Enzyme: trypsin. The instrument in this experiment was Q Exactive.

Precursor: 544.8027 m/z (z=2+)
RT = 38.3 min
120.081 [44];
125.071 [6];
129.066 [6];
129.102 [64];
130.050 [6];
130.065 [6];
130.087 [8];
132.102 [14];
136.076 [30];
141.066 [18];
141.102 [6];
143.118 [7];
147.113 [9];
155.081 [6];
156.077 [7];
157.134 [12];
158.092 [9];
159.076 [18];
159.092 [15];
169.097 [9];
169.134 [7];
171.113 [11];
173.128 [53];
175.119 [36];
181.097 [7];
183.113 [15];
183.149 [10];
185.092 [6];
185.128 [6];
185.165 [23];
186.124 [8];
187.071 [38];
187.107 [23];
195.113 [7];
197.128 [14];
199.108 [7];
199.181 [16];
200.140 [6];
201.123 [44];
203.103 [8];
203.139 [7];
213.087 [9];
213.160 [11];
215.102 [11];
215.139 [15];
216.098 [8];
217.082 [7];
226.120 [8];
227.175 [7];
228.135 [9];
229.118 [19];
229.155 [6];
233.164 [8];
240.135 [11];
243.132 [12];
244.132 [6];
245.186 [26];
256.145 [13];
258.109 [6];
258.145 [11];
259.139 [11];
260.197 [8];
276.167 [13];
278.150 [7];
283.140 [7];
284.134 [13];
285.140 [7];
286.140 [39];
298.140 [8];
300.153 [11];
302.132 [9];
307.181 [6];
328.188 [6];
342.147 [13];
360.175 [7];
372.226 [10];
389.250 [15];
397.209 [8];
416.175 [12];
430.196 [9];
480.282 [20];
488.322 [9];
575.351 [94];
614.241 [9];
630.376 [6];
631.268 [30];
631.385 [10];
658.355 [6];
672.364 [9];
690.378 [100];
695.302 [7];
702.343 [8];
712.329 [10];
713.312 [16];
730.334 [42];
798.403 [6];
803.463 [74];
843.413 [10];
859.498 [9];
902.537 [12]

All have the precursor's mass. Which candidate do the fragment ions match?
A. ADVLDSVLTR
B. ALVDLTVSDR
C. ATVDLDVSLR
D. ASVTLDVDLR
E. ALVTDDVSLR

Answer: A
Matched b and y fragment ions: 10 for A, 3 for B, 1 for C, 3 for D and 2 for E.

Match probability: 0.99
Matched peaks:
158.092	y1-NH3
159.076	a2
175.119	y1
187.071	b2
258.145	a3
259.139	y2-NH3
276.167	y2
286.140	b3
302.132	int. DSV
328.188	int. DVL
372.226	y3-NH3
389.250	y3
488.322	y4
575.351	y5
672.364	y6-H2O
690.378	y6
803.463	y7
902.537	y8